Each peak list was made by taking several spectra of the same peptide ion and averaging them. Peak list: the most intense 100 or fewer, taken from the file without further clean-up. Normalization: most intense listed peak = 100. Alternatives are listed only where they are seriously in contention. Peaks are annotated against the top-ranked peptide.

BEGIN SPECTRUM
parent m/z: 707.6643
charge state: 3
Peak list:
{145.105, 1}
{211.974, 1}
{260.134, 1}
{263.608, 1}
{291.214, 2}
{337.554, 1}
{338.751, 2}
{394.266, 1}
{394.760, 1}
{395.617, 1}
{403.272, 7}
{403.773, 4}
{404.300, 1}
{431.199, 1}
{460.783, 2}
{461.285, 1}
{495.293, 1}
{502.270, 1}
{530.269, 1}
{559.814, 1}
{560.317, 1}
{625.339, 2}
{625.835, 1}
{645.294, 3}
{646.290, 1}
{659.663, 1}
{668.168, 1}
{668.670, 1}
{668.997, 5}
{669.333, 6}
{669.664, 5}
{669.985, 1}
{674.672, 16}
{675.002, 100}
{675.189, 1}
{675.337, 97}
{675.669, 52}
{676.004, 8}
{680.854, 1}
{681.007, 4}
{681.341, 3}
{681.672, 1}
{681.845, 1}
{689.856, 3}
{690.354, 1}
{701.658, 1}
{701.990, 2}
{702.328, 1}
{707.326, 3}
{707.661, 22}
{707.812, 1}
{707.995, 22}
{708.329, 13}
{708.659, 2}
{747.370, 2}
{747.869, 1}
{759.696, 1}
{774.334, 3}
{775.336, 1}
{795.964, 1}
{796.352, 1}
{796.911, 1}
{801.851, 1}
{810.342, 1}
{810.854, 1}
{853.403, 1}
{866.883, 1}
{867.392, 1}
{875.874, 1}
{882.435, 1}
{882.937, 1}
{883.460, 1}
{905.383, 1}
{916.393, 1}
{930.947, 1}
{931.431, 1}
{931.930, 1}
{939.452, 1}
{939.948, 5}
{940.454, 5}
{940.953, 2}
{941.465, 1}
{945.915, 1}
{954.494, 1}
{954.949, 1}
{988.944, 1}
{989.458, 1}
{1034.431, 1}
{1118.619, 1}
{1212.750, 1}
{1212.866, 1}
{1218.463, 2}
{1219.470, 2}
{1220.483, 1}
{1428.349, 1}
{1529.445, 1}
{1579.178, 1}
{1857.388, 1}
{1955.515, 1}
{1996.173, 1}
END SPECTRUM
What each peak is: 291.21 y1 +K(+144.10) | 404.30 y2 +L | 338.75 y3^2 +K(+144.10) | 403.27 y4^2 +E | 460.78 y5^2 +D | 796.35 y10^2 | 931.43 y13^2 +GNV | 260.13 b1 +(+144.10)-D | 431.20 b3 +GN | 530.27 b4 +V | 645.29 b5 +D | 774.33 b6 +E | 905.38 b7 +M | 1034.43 b8 +E | 394.27 y4-18^2 | 394.76 y4-17^2 | 495.29 y6-98^2 | 1118.62 y7-98 | 559.81 y7-98^2 | 625.34 y8-98^2 | 689.86 y9-98^2 | 747.37 y10-98^2 | 796.91 y11-98^2 | 882.44 y13-98^2 | 1218.46 b10-98 | 810.34 b12-98^2 | 866.88 b13-98^2 | 502.27 a4 | 675.00 precursor-98^3 | 701.66 precursor-18^3 | 701.99 precursor-17^3 | 707.66 precursor^3 | 145.11 tag ion | 403.77 y4^2+i | 461.29 y5^2+i | 560.32 y7-98^2+i | 625.84 y8-98^2+i | 646.29 b5+i | 675.34 precursor-98^3+i | 675.67 precursor-98^3+2i | 676.00 precursor-98^3+3i | 690.35 y9-98^2+i | 702.33 precursor-17^3+i | 708.00 precursor^3+i | 708.33 precursor^3+2i | 708.66 precursor^3+3i | 747.87 y10-98^2+i | 775.34 b6+i | 810.85 b12-98^2+i | 867.39 b13-98^2+i | 882.94 y13-98^2+i | 931.93 y13^2+i | 1219.47 b10-98+i | 1220.48 b10-98+2i
Match: (+144.10)-DGNVDEMES(+79.97)DEK(+144.10)LK(+144.10) (99%)
Formula: C76[13C]9H142N20[15N]3O35PS | Bonds covered: 12 of 13 | Residues the ladder does not order: G2-N3

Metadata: Biological source: Plasmodium falciparum. Fragmentation by HCD.